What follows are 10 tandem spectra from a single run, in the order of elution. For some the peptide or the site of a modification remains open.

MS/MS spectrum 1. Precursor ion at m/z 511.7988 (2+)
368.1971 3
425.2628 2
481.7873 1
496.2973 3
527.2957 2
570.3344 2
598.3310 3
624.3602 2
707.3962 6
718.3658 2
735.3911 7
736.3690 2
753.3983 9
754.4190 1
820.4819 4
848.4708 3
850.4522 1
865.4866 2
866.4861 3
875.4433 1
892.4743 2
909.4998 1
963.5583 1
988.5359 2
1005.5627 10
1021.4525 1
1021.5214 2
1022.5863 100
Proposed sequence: LREQAHLR (secure)
Chemical formula: C43H75N17O12
Protein's organism: Chryseobacterium nematophagum
Peak annotations: 425.2628: y_3 | 496.2973: y_4 | 624.3602: y_5 | 753.3983: y_6 | 909.4998: y_7 | 527.2957: b_4 | 598.3310: b_5 | 735.3911: b_6 | 368.1971: b_6^2 | 848.4708: b_7 | 736.3690: y_6-17 | 892.4743: y_7-17 | 718.3658: b_6-17 | 570.3344: a_5 | 707.3962: a_6 | 820.4819: a_7 | 1022.5863: p

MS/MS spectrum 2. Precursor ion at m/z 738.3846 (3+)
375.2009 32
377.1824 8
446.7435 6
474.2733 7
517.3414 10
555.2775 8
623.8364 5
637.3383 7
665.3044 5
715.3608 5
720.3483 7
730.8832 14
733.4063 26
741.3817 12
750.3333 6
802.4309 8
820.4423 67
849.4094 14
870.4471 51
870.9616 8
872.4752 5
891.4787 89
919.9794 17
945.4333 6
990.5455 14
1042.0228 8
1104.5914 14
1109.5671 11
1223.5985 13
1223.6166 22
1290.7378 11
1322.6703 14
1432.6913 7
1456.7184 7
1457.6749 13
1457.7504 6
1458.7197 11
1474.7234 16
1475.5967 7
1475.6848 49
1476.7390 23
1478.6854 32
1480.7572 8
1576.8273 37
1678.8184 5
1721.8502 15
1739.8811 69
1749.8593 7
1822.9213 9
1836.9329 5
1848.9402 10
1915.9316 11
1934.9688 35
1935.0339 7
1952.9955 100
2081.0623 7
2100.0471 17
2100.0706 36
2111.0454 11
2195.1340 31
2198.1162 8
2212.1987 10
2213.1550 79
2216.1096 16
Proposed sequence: LFNVYNKTENVASSELKEK (secure)
Chemical formula: C98H157N25O33
Peak annotations: 517.3414: y_4 | 733.4063: y_6 | 820.4423: y_7 | 891.4787: y_8 | 990.5455: y_9 | 1104.5914: y_10 | 1576.8273: y_14 | 1739.8811: y_15 | 870.4471: y_15^2 | 919.9794: y_16^2 | 1952.9955: y_17 | 2100.0706: y_18 | 375.2009: b_3 | 474.2733: b_4 | 637.3383: b_5 | 1109.5671: b_9 | 555.2775: b_9^2 | 1223.5985: b_10 | 1322.6703: b_11 | 1480.7572: b_13 | 802.4309: y_7-18 | 1721.8502: y_15-18 | 1934.9688: y_17-18 | 1042.0228: y_18-17^2 | 1678.8184: b_15-18 | 2213.1550: p | 377.1824: internal NVY

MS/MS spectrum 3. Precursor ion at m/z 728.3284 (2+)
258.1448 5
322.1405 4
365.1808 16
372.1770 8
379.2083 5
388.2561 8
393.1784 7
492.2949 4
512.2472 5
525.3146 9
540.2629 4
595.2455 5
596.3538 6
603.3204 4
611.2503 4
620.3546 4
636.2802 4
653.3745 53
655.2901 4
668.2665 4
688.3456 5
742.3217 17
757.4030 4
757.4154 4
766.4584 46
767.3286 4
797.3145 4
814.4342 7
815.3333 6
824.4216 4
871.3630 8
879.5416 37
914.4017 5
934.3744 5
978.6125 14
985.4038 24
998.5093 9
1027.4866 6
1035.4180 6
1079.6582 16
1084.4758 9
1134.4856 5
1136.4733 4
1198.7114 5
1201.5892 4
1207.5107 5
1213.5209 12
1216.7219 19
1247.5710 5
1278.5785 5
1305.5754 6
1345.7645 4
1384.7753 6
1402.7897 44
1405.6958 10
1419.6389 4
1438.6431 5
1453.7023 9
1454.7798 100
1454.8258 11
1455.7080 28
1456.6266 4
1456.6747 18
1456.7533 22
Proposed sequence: IEEVNESDMFSR (probable)
Chemical formula: C60H94N16O24S
Peak annotations: 540.2629: y_4 | 655.2901: y_5 | 742.3217: y_6 | 871.3630: y_7 | 985.4038: y_8 | 1084.4758: y_9 | 1213.5209: y_10 | 372.1770: b_3

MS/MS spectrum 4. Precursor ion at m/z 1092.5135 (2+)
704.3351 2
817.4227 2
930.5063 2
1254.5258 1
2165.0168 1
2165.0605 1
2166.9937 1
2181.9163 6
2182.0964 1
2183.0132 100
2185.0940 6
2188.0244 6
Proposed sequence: (-17.03)-QLGADHVIISTDDSQMEDVK (uncertain)
Peak annotations: 1254.5258: y_11 | 704.3351: b_7 | 817.4227: b_8 | 930.5063: b_9

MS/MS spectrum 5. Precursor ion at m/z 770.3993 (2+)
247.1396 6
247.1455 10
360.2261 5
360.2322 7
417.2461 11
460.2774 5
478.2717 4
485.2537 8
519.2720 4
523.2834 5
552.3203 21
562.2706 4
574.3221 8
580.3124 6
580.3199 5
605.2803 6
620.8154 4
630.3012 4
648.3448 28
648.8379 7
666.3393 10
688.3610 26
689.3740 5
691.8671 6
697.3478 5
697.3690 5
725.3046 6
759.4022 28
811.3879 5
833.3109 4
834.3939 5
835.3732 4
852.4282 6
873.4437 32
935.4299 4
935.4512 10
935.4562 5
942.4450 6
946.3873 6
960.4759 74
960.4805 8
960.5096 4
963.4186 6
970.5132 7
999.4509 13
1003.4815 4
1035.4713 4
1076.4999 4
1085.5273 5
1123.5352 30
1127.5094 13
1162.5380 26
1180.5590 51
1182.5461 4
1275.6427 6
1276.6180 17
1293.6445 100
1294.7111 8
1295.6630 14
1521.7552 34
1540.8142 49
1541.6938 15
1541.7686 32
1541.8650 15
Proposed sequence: FVLGYSNANNEIAK (secure)
Chemical formula: C69H106N18O22
Peak annotations: 460.2774: y_4 | 574.3221: y_5 | 688.3610: y_6 | 759.4022: y_7 | 873.4437: y_8 | 960.4759: y_9 | 1123.5352: y_10 | 562.2706: y_10^2 | 1180.5590: y_11 | 1293.6445: y_12 | 247.1455: b_2 | 360.2261: b_3 | 417.2461: b_4 | 580.3124: b_5 | 852.4282: b_8 | 1162.5380: y_11-18 | 1275.6427: y_12-18 | 1276.6180: y_12-17 | 552.3203: a_5

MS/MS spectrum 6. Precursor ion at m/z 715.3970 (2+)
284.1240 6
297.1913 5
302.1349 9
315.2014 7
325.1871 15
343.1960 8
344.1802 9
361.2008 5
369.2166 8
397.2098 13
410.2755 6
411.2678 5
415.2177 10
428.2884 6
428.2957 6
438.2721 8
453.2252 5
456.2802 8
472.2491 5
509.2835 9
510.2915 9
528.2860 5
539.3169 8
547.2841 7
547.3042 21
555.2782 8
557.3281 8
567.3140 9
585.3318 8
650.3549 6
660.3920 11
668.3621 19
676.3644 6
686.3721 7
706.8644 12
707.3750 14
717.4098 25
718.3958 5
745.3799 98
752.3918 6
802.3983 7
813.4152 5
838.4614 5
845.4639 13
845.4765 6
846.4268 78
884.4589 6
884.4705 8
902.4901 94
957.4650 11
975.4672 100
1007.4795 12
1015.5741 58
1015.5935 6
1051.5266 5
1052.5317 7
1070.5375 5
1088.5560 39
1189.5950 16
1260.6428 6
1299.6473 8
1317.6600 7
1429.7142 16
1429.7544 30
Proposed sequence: EATILGQGIGLAMR (secure)
Chemical formula: C61H108N18O19S
Peak annotations: 547.3042: y_5 | 660.3920: y_6 | 717.4098: y_7 | 845.4639: y_8 | 902.4901: y_9 | 1015.5741: y_10 | 302.1349: b_3 | 415.2177: b_4 | 585.3318: b_6 | 284.1240: b_3-18 | 397.2098: b_4-18 | 510.2915: b_5-18 | 567.3140: b_6-18 | 752.3918: b_8-18 | 557.3281: a_6

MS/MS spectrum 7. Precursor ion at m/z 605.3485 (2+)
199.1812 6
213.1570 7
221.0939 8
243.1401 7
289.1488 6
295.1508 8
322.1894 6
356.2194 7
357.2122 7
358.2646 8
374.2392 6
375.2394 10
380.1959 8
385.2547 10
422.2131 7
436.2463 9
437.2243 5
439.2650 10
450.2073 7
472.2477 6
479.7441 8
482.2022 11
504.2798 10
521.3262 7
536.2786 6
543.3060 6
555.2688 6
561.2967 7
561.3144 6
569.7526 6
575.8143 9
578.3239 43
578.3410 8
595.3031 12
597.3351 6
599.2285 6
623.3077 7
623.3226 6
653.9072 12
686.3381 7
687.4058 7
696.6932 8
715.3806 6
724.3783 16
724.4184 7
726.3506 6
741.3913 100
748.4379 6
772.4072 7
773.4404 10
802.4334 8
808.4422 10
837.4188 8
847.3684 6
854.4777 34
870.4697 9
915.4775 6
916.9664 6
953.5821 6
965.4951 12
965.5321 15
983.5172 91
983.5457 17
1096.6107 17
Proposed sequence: ILEIYGFNLK (secure)
Chemical formula: C59H92N12O15
Protein's organism: Chryseobacterium nematophagum
Peak annotations: 374.2392: y_3 | 578.3239: y_5 | 741.3913: y_6 | 854.4777: y_7 | 983.5172: y_8 | 1096.6107: y_9 | 356.2194: b_3 | 357.2122: y_3-17 | 504.2798: y_4-17 | 561.2967: y_5-17 | 965.4951: y_8-18 | 199.1812: a_2 | 221.0939: internal YG | 482.2022: internal YGFN

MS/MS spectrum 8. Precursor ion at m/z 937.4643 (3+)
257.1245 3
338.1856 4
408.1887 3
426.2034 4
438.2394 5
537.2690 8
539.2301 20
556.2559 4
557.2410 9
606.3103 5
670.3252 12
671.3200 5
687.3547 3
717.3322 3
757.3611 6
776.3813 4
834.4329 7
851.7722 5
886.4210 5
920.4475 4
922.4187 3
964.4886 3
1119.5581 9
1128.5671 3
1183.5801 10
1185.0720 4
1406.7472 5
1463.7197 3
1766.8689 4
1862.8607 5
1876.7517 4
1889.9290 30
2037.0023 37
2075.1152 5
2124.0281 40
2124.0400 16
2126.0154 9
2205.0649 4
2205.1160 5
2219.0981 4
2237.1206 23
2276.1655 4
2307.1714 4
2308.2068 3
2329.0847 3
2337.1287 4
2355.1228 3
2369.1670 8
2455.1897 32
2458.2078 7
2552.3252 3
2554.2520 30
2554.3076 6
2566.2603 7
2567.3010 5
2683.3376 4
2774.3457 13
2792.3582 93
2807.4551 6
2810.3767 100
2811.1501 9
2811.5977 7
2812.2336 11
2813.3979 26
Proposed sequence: QQVSMLSFPELSENC(+57.02)IIIDSESKR (probable)
Chemical formula: C119H196N32O42S2
Peak annotations: 834.4329: y_7 | 1463.7197: y_12 | 1889.9290: y_16 | 2037.0023: y_17 | 2124.0281: y_18 | 2237.1206: y_19 | 2455.1897: y_21 | 2554.2520: y_22 | 257.1245: b_2 | 687.3547: b_6 | 2205.0649: b_19 | 2219.0981: y_19-18 | 338.1856: b_3-18 | 426.2034: b_4-17 | 556.2559: b_5-18 | 557.2410: b_5-17 | 670.3252: b_6-17 | 757.3611: b_7-17 | 2810.3767: p

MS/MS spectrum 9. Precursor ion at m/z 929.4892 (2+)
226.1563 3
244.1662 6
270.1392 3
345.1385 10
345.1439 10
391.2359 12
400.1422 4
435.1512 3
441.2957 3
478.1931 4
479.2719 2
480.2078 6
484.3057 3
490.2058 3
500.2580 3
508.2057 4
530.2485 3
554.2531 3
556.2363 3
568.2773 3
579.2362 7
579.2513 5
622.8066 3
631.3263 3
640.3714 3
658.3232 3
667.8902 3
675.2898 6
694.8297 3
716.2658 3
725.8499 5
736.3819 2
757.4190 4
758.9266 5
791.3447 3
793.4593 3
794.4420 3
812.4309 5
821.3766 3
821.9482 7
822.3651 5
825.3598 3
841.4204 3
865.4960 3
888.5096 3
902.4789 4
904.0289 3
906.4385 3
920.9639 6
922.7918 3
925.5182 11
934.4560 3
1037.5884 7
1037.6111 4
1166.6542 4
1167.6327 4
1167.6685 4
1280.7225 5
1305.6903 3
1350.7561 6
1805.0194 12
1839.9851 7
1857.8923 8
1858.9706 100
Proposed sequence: TNEYAIEILKEYFPK (secure)
Chemical formula: C88H132N18O26
Protein's organism: Chryseobacterium nematophagum
Peak annotations: 244.1662: y_2 | 391.2359: y_3 | 1037.6111: y_8 | 1166.6542: y_9 | 640.3714: y_10^2 | 1350.7561: y_11 | 757.4190: y_12^2 | 821.9482: y_13^2 | 345.1385: b_3 | 508.2057: b_4 | 579.2362: b_5 | 821.3766: b_7 | 934.4560: b_8 | 226.1563: y_2-18 | 675.2898: b_6-17 | 725.8499: b_12-17^2 | 480.2078: a_4 | 920.9639: p-17^2 | 478.1931: internal NEYA | 568.2773: internal KEYF

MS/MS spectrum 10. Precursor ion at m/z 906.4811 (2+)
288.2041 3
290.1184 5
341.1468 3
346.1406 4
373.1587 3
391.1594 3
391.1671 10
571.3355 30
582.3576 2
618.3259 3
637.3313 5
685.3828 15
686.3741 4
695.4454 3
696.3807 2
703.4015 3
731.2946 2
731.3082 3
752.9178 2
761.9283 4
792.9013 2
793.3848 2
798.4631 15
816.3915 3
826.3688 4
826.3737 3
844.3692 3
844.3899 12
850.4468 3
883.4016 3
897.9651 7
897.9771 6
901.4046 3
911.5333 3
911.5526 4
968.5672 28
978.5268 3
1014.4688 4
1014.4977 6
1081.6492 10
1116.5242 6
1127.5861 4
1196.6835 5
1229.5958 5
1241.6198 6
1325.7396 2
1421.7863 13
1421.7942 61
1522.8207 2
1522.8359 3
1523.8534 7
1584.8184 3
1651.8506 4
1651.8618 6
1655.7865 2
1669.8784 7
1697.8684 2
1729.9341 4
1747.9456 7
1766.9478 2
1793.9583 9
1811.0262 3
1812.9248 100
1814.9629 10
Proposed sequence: AAM(+15.99)TPQDLGLLNPWLR (secure)
Chemical formula: C81H130N22O23S
Protein's organism: Chryseobacterium nematophagum
Peak annotations: 288.2041: y_2 | 571.3355: y_4 | 685.3828: y_5 | 798.4631: y_6 | 911.5526: y_7 | 968.5672: y_8 | 1081.6492: y_9 | 1196.6835: y_10 | 1421.7863: y_12 | 1522.8359: y_13 | 761.9283: y_13^2 | 1669.8784: y_14 | 290.1184: b_3 | 391.1671: b_4 | 731.3082: b_7 | 844.3899: b_8 | 901.4046: b_9 | 1014.4977: b_10 | 1127.5861: b_11 | 1241.6198: b_12 | 752.9178: y_13-18^2 | 1651.8618: y_14-18 | 373.1587: b_4-18 | 826.3737: b_8-18 | 883.4016: b_9-18 | 816.3915: a_8 | 897.9651: p-17^2 | 341.1468: internal PQD

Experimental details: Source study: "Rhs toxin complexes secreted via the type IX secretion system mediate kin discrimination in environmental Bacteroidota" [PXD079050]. The sample was taken from Chryseobacterium nematophagum. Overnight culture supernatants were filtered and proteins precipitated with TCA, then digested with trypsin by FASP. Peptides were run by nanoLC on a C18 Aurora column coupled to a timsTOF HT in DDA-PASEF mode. Sample details: material: culture supernatant (secreted proteins); time: overnight culture; extract: TCA precipitation. Digested with trypsin. Spectra from timsTOF HT.